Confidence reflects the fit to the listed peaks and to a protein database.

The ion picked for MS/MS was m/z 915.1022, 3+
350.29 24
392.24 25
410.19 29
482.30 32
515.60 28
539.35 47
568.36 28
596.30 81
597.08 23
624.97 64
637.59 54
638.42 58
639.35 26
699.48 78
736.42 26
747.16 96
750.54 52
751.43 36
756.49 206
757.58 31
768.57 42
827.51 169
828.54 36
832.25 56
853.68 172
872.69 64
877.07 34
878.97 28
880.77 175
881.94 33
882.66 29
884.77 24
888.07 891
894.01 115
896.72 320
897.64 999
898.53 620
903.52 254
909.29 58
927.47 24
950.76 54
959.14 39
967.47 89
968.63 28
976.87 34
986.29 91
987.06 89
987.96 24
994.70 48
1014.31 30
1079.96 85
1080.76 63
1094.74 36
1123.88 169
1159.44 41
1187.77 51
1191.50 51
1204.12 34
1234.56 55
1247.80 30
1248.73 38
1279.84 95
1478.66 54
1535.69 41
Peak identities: [(350.29, "y7^2+"), (410.19, "b5-NH3"), (568.36, "b7-NH3"), (596.30, "y13^2+"), (624.97, "y14^2+"), (699.48, "y7"), (747.16, "y16^2+"), (756.49, "y8"), (757.58, "y8 M+1"), (827.51, "y9"), (828.54, "y9 M+1"), (832.25, "y18^2+"), (853.68, "y28^3+"), (880.77, "y19^2+"), (927.47, "b10"), (959.14, "b21^2+"), (967.47, "b11-NH3"), (968.63, "b11-NH3 M+1"), (994.70, "b22^2+"), (1079.96, "y23^2+"), (1094.74, "y12"), (1123.88, "y24^2+"), (1159.44, "y25^2+"), (1187.77, "y26^2+"), (1234.56, "b14-NH3"), (1248.73, "y14"), (1279.84, "y28^2+")]
Candidate sequences:
1. QGPSGASGERGPP[+15.9949]GPM[+15.9949]GPPGLAGPPGESGR (confidence 0.30)
2. QGPSGASGERGPP[+15.9949]GP[+15.9949]MGPPGLAGPPGESGR (confidence 0.25)
3. QGPSGASGERGP[+15.9949]PGPM[+15.9949]GPPGLAGPPGESGR (confidence 0.15)
4. QGPSGASGERGP[+15.9949]PGP[+15.9949]MGPPGLAGPPGESGR (confidence 0.15)
The site of the modification is ambiguous.
Taxon: Homo sapiens
Precursor neutral mass: 2742.285 Da

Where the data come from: The sample was sourced from Homo sapiens. The experiment used LTQ FT as its mass spectrometer. Expect fragment mass errors of up to 0.5 m/z.